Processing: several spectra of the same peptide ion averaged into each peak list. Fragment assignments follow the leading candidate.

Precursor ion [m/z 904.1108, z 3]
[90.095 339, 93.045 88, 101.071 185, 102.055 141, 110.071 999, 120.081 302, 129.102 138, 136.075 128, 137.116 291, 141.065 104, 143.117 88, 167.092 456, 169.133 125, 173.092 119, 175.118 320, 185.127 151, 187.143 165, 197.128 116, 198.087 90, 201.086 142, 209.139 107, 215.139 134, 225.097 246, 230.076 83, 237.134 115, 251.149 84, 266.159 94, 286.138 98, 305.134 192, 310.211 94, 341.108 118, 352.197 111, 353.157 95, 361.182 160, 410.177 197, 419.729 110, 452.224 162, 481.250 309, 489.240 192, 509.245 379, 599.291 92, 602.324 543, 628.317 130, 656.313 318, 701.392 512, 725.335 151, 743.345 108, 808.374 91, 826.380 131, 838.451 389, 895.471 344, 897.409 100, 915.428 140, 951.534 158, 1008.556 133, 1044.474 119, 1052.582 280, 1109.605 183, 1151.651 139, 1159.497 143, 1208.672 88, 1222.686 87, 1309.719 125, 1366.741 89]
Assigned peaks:
175.118 → y1 +R
361.182 → y3 +GE
489.240 → y4 +Q
602.324 → y5 +L
701.392 → y6 +V
838.451 → y7 +H
419.729 → y7++
951.534 → y8 +I
1052.582 → y9 +T
1151.651 → y10 +V
1222.686 → y11 +A
1309.719 → y12 +S
225.097 → b2 +HS
353.157 → b3 +Q
452.224 → b4 +V
599.291 → b5 +F
743.345 → b6 +S[Carbamidomethyl]
915.428 → b8 +TA
1044.474 → b9 +E
1159.497 → b10 +D
725.335 → b6-H2O
826.380 → b7-H2O
173.092 → int(TA)
187.143 → int(TI-CO)
197.128 → int(TI-H2O)
201.086 → int(AE)
209.139 → int(HV-CO)
215.139 → int(TI)
230.076 → int(DN)
237.134 → int(HV)
251.149 → int(IH)
352.197 → int(TIH)
101.071 → Imm-Q
102.055 → Imm-E
110.071 → Imm-H
120.081 → Imm-F
Proposed sequence: HSQVFS[Carbamidomethyl]TAEDNQSAVTIHVLQGER (99%)
Molecular formula: C114H180N36O41
Residues the ladder does not order: H1-S2, T7-A8, N11-Q12, G22-E23

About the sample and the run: Source species: Escherichia coli. The spectra were recorded with HCD fragmentation.